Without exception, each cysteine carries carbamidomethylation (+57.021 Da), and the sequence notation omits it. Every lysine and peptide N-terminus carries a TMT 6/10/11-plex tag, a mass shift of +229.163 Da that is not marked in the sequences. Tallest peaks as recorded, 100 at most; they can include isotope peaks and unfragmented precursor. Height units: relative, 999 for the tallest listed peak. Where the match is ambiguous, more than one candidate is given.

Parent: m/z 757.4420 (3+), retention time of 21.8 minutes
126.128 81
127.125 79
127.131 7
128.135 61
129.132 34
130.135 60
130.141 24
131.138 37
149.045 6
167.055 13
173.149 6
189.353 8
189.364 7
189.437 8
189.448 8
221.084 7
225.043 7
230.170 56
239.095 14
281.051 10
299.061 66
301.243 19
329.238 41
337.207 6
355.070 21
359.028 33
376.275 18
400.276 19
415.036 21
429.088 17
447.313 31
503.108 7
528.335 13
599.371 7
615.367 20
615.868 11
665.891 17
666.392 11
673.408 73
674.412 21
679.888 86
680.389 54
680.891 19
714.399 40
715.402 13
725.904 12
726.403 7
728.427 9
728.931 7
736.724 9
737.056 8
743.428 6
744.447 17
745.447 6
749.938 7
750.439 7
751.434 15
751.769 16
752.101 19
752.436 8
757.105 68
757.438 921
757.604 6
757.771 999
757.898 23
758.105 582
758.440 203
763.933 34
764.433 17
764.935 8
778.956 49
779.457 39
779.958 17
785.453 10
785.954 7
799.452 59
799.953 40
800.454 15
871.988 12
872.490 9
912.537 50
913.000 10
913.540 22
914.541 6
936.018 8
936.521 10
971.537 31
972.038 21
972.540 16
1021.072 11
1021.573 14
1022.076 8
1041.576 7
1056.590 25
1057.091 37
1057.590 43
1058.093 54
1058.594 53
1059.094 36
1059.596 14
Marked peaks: 376.275: y1 +K, 447.313: y2 +A, 673.408: y4 +PE, 337.207: y4(2+), 744.447: y5 +A, 912.537: y7 +PA, 1041.576: y8 +E, 778.956: y11(2+) +TGK, 871.988: y13(2+) +AD, 936.018: y14(2+) +Q, 971.537: y15(2+) +A, 329.238: b1 +V, 400.276: b2 +A, 528.335: b3 +Q, 599.371: b4 +A, 714.399: b5 +D, 615.367: b8(2+) +TGK, 679.888: b9(2+) +E, 763.933: b11(2+) +PA, 799.452: b12(2+) +A, 301.243: a1, 751.434: parent-H2O(3+), 757.438: parent(3+), 230.170: cleaved tag, 126.128: tag reporter, 127.125: tag reporter, 127.131: tag reporter, 128.135: tag reporter, 129.132: tag reporter, 130.135: tag reporter, 130.141: tag reporter, 131.138: tag reporter, 615.868: b8(2+) isotope, 674.412: y4 isotope, 680.389: b9(2+) isotope, 680.891: b9(2+) 2nd isotope, 715.402: b5 isotope, 745.447: y5 isotope, 751.769: parent-H2O(3+) isotope, 752.101: parent-H2O(3+) 2nd isotope, 752.436: parent-H2O(3+) 3rd isotope, 757.771: parent(3+) isotope, 758.105: parent(3+) 2nd isotope, 758.440: parent(3+) 3rd isotope, 764.433: b11(2+) isotope, 764.935: b11(2+) 2nd isotope, 779.457: y11(2+) isotope, 779.958: y11(2+) 2nd isotope, 799.953: b12(2+) isotope, 800.454: b12(2+) 2nd isotope, 872.490: y13(2+) isotope, 913.540: y7 isotope, 914.541: y7 2nd isotope, 936.521: y14(2+) isotope, 972.038: y15(2+) isotope, 972.540: y15(2+) 2nd isotope
Sequence: VAQADTGKEPAAPEAK 90%
Monoisotopic mass: 2269.2886 Da | Mass error: +6.8 ppm | Explained intensity: 84% | Cleavages seen: 11 of 15

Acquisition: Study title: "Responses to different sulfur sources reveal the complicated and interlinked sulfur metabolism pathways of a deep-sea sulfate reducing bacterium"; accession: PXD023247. Sample species: Oceanidesulfovibrio marinus. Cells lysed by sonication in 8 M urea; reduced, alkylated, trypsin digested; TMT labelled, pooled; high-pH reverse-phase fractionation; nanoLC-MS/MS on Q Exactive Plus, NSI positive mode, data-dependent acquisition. The sample: run type: fraction series; strain: CS1; material: cells. The proteins were cleaved with trypsin. The spectra come from Q Exactive Plus, and fragmentation was by HCD.